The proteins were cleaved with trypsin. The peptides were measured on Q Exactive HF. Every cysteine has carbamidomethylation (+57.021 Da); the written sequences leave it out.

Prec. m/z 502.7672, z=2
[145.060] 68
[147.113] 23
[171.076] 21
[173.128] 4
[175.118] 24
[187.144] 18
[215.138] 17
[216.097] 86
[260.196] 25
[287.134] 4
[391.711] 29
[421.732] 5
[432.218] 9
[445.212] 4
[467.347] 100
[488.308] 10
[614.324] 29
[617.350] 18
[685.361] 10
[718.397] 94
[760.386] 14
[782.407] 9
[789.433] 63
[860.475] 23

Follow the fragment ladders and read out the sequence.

The precursor has m/z 502.7672 and charge 2+, which gives a neutral mass of 1003.520 Da.

With water plus a proton (19.018) as the starting point, the y ladder from the C-terminus reads:
y1 147.113: +128.095 = K
y2 260.196: +113.083 = L/I
y4 488.308: +228.112 = a gap consistent with D + L/I, or E + V, or M + P
y5 617.350: +129.042 = E
y6 718.397: +101.047 = T
y7 789.433: +71.036 = A
y8 860.475: +71.042 = A
MH+ minus the last y ion: 144.05 = a gap consistent with G + S

In the b series, reading runs from the N-terminus and begins at a proton (1.007):
b2 145.060: +144.053 = a gap consistent with G + S
b3 216.097: +71.037 = A
b4 287.134: +71.037 = A

Combined: [gap 144.053]AATE[gap 228.112]LK. These steps give only the mass of each gap. Any L could be I.

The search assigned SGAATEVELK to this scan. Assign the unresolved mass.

144.053: SG, 144.053 by calculation
228.112: VE, 228.111 by calculation
The whole peptide comes to 1003.519 Da, against 1003.520 measured.

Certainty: 0.99
Peak annotations: {"145.060": "b2", "147.113": "y1", "216.097": "b3", "260.196": "y2", "287.134": "b4", "421.732": "y8-H2O^2", "488.308": "y4", "617.350": "y5", "718.397": "y6", "789.433": "y7", "860.475": "y8"}